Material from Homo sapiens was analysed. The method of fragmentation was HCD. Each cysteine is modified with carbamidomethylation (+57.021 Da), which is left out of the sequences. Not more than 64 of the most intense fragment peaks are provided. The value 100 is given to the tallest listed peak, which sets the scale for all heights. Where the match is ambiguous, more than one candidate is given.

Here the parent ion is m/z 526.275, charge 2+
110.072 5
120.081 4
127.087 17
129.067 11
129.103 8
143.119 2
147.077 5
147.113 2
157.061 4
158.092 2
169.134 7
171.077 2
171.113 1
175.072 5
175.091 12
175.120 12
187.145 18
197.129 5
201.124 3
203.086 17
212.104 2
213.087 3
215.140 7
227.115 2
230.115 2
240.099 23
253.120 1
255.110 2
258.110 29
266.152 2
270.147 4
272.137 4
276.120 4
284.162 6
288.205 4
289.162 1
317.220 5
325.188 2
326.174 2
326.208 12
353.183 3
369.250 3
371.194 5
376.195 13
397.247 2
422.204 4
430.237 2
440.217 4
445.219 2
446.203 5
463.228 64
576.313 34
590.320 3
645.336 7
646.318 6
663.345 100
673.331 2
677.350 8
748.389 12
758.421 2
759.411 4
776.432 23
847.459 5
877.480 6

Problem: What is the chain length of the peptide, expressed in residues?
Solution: 10 residues.

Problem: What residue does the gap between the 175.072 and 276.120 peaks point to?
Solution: The residue matching the gap of 101.048 is threonine (T), residue mass 101.048.

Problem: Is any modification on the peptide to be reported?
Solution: Modifications to report: none.

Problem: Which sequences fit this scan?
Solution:
  SSTLSLSSNR, 99%

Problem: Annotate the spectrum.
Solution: y6 at 663.35; y4 at 463.23; y5 at 576.31; b3-H2O at 258.11; y7 at 776.43; int(TL-CO) at 187.15; y3 at 376.20; y1 at 175.12; int(TL) at 215.14; y6-H2O at 645.34; y8 at 877.48; y6-NH3 at 646.32; int(TL-H2O) at 197.13; b2 at 175.07; y4-NH3 at 446.20; b4-H2O at 371.19; a2 at 147.08; b3 at 276.12; y2-NH3 at 272.14; b2-H2O at 157.06; int(LS) at 201.12; y4-H2O at 445.22; y8-H2O++ at 430.24; y1-NH3 at 158.09; y7-H2O at 758.42; y2 at 289.16